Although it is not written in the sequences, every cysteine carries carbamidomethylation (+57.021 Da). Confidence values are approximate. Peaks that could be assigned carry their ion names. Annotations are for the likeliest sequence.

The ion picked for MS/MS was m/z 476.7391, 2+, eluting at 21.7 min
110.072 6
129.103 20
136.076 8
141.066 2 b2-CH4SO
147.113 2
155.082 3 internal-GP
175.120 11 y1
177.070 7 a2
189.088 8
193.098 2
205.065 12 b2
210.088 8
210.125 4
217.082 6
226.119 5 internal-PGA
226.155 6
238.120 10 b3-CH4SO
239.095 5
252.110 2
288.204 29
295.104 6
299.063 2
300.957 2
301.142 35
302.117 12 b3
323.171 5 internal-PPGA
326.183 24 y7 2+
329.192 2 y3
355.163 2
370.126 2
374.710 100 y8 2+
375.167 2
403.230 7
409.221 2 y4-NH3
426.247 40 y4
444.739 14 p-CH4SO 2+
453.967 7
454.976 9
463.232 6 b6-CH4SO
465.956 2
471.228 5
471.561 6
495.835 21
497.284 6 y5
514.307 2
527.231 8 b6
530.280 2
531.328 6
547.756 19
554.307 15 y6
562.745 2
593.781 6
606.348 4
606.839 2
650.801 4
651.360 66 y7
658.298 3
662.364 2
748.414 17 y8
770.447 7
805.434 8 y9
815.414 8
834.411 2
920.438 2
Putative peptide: M(ox)GPPGAPPGR
Probability correct: 99%
Next best: none
Mods: oxidation on M1
Mass error: +4.2 ppm
Explained intensity: 57%
Backbone bonds with an ion: 8 of 9
Protein match: Segment polarity protein dishevelled homolog DVL-3 (DVL3, Q92997)
Taxon: Homo sapiens
Residues the ladder does not order: P8-G9

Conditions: This one is from Homo sapiens. Fragmentation by HCD.